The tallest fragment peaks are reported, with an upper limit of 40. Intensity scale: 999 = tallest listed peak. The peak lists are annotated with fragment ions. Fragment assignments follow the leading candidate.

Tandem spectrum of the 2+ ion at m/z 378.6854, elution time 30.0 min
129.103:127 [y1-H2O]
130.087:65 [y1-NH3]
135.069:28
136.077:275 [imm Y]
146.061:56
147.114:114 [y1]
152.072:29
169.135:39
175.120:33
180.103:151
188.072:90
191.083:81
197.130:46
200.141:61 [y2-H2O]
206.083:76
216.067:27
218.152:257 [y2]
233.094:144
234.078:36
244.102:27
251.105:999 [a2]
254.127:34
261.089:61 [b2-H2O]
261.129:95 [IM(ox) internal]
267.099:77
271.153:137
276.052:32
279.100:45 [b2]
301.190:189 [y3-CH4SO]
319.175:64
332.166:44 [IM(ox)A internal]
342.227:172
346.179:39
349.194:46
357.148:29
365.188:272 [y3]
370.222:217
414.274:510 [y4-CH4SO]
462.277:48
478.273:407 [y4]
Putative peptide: DYIM(ox)AK
ID confidence: 95%
Theoretical neutral mass: 755.3524 Da
Matched intensity: 67%
Cleavages seen: 4 of 5
Species: Homo sapiens
Measured neutral mass: 755.356 Da
Residues the ladder does not order: D1-Y2

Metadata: Derived from Homo sapiens. Proteins were proteolysed with trypsin. Fragmentation = HCD.